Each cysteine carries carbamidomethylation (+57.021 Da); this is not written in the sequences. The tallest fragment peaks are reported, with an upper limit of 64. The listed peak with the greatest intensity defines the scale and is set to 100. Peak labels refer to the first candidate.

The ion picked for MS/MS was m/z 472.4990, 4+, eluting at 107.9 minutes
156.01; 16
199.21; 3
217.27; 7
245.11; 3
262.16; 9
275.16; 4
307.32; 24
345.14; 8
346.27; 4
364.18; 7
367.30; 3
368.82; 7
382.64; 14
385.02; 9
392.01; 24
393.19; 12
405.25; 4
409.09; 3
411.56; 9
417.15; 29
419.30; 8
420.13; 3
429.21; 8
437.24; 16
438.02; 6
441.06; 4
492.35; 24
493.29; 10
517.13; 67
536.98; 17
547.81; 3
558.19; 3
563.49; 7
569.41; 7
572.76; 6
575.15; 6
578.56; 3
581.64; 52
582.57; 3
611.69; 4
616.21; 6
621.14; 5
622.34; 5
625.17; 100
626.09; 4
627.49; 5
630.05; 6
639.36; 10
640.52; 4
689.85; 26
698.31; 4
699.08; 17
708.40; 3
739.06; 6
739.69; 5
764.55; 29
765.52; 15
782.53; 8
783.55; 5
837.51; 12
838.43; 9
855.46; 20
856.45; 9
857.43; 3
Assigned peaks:
mz,ion
156.01,y1+
245.11,b2-NH3+
262.16,b2+
275.16,y2-H2O+
307.32,y7+++
345.14,y8+++
417.15,y10+++
419.30,b7-H2O++
492.35,b4+
493.29,b4+ isotope
517.13,y8++
581.64,y9++
625.17,y10++
639.36,b5+
640.52,b5+ isotope
708.40,b6-H2O+
855.46,b7+
856.45,b7+ isotope
Interpretation: FNMVFSEIPLRLFHH - almost certain
PTMs: none | Calculated mass: 1885.9661 Da | Error: +0.4 ppm | Share of listed intensity explained: 52% | Bonds covered: 7 of 14 | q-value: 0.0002 | From protein: Bifunctional purine biosynthesis protein ade10 (ade10, O74928) | Protein positions: 571-585 | Organism: Schizosaccharomyces pombe | Neutral mass: 1885.967 Da | Stretches of unproven order: F1-N2, M3-V4, P9-H14

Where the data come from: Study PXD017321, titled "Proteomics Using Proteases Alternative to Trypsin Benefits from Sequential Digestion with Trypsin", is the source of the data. Sampled organism(s): Schizosaccharomyces pombe OY26. Experimental condition: strain: oy26; material: whole cell lysate; extract: in-gel digest with GluC. Protease: Glu-C. Acquisition details: instrument LTQ Orbitrap Elite, fragmentation CID. Fragment tolerance: 0.5 m/z.